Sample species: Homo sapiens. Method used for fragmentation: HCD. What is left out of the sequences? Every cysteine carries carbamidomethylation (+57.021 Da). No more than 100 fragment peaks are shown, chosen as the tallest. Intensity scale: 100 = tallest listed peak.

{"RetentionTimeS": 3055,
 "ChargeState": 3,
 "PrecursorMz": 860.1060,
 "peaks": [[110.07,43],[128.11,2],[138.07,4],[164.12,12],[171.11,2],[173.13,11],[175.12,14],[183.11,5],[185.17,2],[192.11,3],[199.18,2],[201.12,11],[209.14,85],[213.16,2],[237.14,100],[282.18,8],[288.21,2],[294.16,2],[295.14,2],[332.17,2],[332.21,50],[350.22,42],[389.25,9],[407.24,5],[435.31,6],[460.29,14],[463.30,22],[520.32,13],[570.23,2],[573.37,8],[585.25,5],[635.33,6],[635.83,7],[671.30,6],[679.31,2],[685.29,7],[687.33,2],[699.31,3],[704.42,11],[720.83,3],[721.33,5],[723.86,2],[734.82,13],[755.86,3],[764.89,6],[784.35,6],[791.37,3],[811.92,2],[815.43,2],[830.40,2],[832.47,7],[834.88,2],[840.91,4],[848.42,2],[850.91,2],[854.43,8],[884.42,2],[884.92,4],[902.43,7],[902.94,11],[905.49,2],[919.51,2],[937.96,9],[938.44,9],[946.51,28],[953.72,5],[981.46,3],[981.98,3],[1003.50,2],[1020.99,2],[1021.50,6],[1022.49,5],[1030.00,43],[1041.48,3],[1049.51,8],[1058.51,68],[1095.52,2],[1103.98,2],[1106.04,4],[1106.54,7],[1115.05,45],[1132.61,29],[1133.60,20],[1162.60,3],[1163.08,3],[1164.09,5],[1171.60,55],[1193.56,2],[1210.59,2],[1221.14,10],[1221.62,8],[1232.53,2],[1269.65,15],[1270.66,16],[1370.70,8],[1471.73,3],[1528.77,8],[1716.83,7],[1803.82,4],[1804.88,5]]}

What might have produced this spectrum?
HVIIGPSASGMGTTHWNQMLATLR
How sure: confident

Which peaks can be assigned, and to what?
mz,ion
110.07,immonium H
171.11,internal IG
175.12,y1
185.17,internal VI-CO
209.14,a2
213.16,internal VI
237.14,b2
288.21,y2
332.21,b3-H2O
350.22,b3
389.25,y3
435.31,a4
460.29,y4
463.30,b4
520.32,b5
573.37,y5
635.33,y10++
635.83,y10++ isotope
704.42,b7
723.86,b15++
764.89,y13++
832.47,y7
854.43,p-NH3+++
902.43,y16++
902.94,y16++ isotope
919.51,b10
937.96,b18++
946.51,y8
981.46,y18++
1020.99,y19-H2O++
1030.00,y19++
1049.51,y20-H2O++
1058.51,y20++
1106.04,y21-H2O++
1106.54,y21-NH3++
1115.05,y21++
1132.61,y9
1162.60,y22-H2O++
1163.08,y22-NH3++
1171.60,y22++
1221.14,y23++
1269.65,y10
1270.66,y10 isotope
1370.70,y11
1471.73,y12
1528.77,y13
1716.83,y15

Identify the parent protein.
Synaptotagmin-12 (SYT12, Q8IV01), residues 386 to 409.

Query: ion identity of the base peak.
The m/z 237.14 peak is b2, meaning the first 2 residues (HV), charge 1+.

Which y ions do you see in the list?
y1, y2, y3, y4, y5, y7, y8, y9, y10, y11, y12, y13, y15, y16, y18, y19, y20, y21, y22 and y23.